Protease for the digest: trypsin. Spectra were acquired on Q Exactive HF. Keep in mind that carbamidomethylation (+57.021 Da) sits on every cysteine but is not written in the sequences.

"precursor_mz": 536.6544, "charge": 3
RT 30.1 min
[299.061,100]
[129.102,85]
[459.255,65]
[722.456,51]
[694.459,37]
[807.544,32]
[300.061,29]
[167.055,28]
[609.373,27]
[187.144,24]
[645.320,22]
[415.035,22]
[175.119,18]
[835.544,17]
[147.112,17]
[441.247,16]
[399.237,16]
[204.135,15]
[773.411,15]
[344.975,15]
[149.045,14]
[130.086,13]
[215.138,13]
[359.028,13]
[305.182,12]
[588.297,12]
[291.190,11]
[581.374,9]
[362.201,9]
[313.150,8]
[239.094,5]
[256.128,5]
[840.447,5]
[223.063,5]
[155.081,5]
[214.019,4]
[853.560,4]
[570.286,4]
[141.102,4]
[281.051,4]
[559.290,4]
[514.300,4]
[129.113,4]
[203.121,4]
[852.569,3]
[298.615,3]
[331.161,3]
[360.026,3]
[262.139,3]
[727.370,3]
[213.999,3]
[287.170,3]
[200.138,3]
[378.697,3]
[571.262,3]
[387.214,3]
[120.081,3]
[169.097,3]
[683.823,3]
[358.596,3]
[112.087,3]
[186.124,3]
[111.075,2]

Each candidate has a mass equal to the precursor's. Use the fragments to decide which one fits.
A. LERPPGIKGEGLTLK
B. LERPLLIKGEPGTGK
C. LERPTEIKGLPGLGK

Option: B; peptide: LERPLLIKGEPGTGK. Compare the matched b and y ions: 2 for A, 13 for B and 3 for C.

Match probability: 99%
Matched peaks: 112.087 (Imm-R-NH3), 129.102 (y1-H2O), 129.113 (Imm-R), 130.086 (y1-NH3), 147.112 (y1), 186.124 (y2-H2O), 204.135 (y2), 215.138 (a2), 256.128 (int. PGT), 287.170 (y3-H2O), 305.182 (y3), 313.150 (int. PGTG), 362.201 (y4), 378.697 (y8-NH3²⁺), 387.214 (y8²⁺), 399.237 (b3), 441.247 (y5-H2O), 459.255 (y5), 570.286 (y6-H2O), 571.262 (y6-NH3), 581.374 (a5), 588.297 (y6), 609.373 (b5), 645.320 (y7), 694.459 (a6), 722.456 (b6), 773.411 (y8), 807.544 (a7), 835.544 (b7)